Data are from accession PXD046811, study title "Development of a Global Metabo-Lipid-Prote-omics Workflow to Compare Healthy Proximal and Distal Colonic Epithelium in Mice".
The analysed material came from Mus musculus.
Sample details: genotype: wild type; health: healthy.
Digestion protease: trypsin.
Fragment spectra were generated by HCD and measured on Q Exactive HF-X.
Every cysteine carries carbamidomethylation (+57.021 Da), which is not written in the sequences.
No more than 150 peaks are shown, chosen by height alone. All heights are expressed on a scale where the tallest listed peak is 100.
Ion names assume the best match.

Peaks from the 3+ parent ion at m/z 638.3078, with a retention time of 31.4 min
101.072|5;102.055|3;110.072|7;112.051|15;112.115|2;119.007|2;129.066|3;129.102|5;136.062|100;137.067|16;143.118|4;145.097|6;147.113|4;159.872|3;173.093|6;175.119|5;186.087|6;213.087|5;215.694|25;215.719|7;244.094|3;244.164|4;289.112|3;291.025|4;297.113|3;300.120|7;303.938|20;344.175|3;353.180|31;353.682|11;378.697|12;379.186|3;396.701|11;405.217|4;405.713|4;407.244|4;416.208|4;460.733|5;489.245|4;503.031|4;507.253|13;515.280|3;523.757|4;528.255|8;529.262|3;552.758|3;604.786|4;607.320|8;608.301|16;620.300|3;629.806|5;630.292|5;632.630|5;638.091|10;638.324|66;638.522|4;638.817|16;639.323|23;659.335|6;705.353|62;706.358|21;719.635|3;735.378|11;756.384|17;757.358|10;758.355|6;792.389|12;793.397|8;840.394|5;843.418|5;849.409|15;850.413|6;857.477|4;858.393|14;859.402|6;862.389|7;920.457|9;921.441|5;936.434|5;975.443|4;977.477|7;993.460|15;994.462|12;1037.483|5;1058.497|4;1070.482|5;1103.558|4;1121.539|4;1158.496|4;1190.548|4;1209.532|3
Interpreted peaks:
175.119 → y1 +R
507.253 → y5
608.301 → y6 +T
705.353 → y7 +P
353.180 → y7++
849.409 → y9 +GS
936.434 → y10 +S
993.460 → y11 +G
407.244 → b4
607.320 → b6 +AE
735.378 → b7 +Q
396.701 → b8++ +G
920.457 → b9 +Q
460.733 → b9++
977.477 → b10 +G
489.245 → b10++
1121.539 → b12 +SG
604.786 → b13++ +S
344.175 → y7-H2O++
975.443 → y11-H2O
523.757 → b11-H2O++
552.758 → b12-NH3++
1190.548 → b13-H2O
143.118 → a2
632.630 → parent-NH3+++
186.087 → int(QG)
289.112 → int(GSGS)
101.072 → immonium Q
102.055 → immonium E
110.072 → immonium H
353.682 → y7++ iso1
706.358 → y7 iso1
850.413 → y9 iso1
994.462 → y11 iso1
Possible identities:
* GLVHAEQGQGSGSPTGSSTR (prob. 99%)
Modifications: none | Formula: C76H125N27O31 | Monoisotopic mass: 1911.9035 Da | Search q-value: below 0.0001 | From protein: Mitochondrial potassium channel (Ccdc51, Q3URS9) | Species: Mus musculus | Observed mass: 1911.902 Da | Order not shown by the fragments: G1-H4, A5-E6, G16-T19